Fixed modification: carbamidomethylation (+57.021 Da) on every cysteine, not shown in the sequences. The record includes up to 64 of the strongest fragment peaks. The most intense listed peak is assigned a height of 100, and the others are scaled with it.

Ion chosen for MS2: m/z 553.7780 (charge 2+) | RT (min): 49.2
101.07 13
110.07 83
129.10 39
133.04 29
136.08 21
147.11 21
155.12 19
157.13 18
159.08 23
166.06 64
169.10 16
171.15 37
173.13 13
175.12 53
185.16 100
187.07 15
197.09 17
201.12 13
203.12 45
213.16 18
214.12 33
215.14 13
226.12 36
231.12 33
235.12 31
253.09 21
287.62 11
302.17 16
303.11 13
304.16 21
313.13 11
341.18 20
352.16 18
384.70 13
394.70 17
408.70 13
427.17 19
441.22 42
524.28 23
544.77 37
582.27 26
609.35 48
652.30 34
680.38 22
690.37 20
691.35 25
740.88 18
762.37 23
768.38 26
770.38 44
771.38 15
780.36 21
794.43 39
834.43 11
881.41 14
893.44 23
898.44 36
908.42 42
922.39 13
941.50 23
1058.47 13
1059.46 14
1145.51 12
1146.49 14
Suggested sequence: VNLQSTEGMK, fairly confident
Chemical formula: C45H79N13O17S; Mass error: -2.1 ppm; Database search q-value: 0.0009; Order not fixed by the main ion series: V1-N2, S5-M9
Peaks accounted for:
mz,ion
129.10,y1-H2O
544.77,precursor-H2O++
652.30,y6
214.12,b2
524.28,b5-H2O
893.44,y8
147.11,y1
780.36,y7
197.09,b2-NH3
101.07,Imm-Q

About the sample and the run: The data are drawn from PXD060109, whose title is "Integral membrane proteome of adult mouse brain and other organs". The sample originates from Mus musculus. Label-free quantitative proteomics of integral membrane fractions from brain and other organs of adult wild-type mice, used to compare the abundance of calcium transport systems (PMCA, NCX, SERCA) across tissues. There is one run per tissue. Sample conditions: genotype: wild type; material: spleen; extract: integral membrane fraction (carbonate-extracted); time: adult. Cleaved with trypsin.